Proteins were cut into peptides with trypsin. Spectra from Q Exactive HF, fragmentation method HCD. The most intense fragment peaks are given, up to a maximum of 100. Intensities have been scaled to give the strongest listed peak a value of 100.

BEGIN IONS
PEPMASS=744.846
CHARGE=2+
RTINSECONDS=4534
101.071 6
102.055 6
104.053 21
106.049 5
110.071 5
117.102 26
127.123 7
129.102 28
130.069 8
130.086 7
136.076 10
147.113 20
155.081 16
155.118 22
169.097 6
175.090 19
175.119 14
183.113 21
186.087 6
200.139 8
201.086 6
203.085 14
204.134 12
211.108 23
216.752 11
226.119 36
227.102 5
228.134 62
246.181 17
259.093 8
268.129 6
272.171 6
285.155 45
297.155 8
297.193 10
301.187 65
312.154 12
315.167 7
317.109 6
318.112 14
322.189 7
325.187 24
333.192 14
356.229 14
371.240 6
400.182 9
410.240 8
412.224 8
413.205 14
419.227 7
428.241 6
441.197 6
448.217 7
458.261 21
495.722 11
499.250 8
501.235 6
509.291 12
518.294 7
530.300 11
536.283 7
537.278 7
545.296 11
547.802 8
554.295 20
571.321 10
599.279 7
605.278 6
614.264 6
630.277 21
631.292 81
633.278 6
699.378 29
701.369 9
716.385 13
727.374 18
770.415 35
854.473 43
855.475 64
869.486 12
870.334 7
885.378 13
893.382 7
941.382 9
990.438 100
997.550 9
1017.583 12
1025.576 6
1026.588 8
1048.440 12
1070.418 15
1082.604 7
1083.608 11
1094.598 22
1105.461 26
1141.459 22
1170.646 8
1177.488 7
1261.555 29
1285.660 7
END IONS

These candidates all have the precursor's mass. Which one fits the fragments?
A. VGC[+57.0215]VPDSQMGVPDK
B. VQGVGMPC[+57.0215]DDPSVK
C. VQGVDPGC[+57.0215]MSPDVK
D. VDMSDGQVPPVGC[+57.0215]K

C, VQGVDPGC[+57.0215]MSPDVK.

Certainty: 99%
Fragment annotation:
* 990.438 = y9
* 228.134 = b2
* 285.155 = b3
* 1261.555 = y12
* 129.102 = y1-18
* 1105.461 = y10
* 211.108 = b2-17
* 458.261 = y4
* 104.053 = M immonium
* 147.113 = y1
* 246.181 = y2
* 312.154 = internal-VDP
* 545.296 = y5
* 495.722 = y9^2+
* 400.182 = internal-QGVD
* 200.139 = a2
* 499.250 = b5
* 130.086 = y1-17
* 893.382 = y8
* 101.071 = Q immonium
* 268.129 = b3-17